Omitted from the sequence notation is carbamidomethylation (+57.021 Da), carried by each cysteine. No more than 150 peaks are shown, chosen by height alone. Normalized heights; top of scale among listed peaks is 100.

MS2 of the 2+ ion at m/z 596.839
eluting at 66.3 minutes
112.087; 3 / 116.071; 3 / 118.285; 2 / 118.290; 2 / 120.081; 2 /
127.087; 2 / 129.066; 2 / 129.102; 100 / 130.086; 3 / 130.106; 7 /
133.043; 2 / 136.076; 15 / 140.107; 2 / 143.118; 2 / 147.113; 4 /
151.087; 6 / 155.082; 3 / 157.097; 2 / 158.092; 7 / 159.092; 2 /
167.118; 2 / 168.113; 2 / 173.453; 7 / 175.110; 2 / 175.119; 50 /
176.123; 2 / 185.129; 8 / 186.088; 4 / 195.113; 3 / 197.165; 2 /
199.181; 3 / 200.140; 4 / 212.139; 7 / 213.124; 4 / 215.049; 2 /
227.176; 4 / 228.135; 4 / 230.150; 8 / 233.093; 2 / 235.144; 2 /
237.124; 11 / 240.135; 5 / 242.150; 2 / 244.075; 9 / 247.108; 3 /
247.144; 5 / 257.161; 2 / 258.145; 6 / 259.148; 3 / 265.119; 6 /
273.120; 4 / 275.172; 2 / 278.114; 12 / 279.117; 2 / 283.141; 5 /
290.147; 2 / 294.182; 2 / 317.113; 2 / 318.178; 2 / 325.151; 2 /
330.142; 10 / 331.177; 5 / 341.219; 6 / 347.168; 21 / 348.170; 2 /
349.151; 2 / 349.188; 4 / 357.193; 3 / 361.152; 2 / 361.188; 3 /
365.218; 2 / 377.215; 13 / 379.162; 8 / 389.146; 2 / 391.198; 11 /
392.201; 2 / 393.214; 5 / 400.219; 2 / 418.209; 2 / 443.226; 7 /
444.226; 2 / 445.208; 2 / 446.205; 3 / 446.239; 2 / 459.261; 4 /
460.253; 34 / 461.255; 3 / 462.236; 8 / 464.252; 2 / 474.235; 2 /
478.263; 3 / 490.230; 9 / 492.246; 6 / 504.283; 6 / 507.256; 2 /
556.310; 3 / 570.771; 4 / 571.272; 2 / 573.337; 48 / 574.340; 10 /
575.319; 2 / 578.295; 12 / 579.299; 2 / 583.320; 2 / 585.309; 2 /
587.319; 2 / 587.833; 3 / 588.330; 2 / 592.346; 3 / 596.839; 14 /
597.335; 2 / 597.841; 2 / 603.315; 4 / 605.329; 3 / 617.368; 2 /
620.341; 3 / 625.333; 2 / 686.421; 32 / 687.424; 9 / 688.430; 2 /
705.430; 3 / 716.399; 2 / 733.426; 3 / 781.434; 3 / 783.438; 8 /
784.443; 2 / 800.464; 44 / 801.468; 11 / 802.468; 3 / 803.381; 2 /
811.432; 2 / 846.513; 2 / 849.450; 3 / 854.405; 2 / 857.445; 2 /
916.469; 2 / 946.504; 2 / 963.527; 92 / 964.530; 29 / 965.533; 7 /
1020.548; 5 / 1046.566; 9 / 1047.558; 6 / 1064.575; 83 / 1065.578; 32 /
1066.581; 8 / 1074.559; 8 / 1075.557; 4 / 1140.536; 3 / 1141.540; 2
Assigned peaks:
y1 +R	175.119
y2 +D	290.147
y3 +G	347.168
y4 +I	460.253
y5 +L	573.337
y6 +L	686.421
y7 +N	800.464
y8 +Y	963.527
y9 +T	1064.575
b2 +KT	230.150
b3 +Y	393.214
b4 +N	507.256
b5 +L	620.341
b6 +L	733.426
b7 +I	846.513
y1-NH3	158.092
y2-NH3	273.120
y3-NH3	330.142
y4-NH3	443.226
y5-NH3	556.310
y7-NH3	783.438
y8-NH3	946.504
y9-H2O	1046.566
b2-H2O	212.139
b2-NH3	213.124
b4-NH3	490.230
b5-NH3	603.315
b6-NH3	716.399
a3	365.218
a5	592.346
a6	705.430
precursor-H2O++	587.833
precursor++	596.839
internal-LL-CO	199.181
internal-NL-CO	200.140
internal-LL	227.176
internal-NL	228.135
internal-TY-CO	237.124
internal-TY-H2O	247.108
internal-TY	265.119
internal-YN	278.114
internal-NLL	341.219
internal-TYN-H2O	361.152
internal-TYN	379.162
internal-YNL	391.198
internal-TYNL	492.246
internal-YNLL	504.283
immonium R-NH3	112.087
immonium Y	136.076
y1 M+1	176.123
internal-YN M+1	279.117
y3 M+1	348.170
internal-YNL M+1	392.201
y4-NH3 M+1	444.226
y4 M+1	461.255
y5 M+1	574.340
precursor-H2O++ M+1	588.330
y6 M+1	687.424
y6 M+2	688.430
y7-NH3 M+1	784.443
y7 M+1	801.468
y7 M+2	802.468
y8 M+1	964.530
y8 M+2	965.533
y9 M+1	1065.578
y9 M+2	1066.581
Peptide: KTYNLLIGDR (confident, 99%)
Chemical formula: C53H89N15O16
Share of listed intensity explained: 67%
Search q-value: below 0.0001
Taxon: Fusobacterium nucleatum

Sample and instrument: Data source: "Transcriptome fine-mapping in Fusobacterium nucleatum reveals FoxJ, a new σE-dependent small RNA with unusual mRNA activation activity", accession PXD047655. Sample source (organism): Fusobacterium nucleatum subsp. nucleatum ATCC 23726. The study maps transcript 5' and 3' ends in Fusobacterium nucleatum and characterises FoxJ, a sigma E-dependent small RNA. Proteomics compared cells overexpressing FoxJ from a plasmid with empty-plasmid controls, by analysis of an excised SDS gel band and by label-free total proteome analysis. Sample details: strain: ATCC 23726; material: cells; genome: NZ_CP028109.1. Proteolysis: trypsin. Instrument: Orbitrap Fusion (fragmentation by HCD).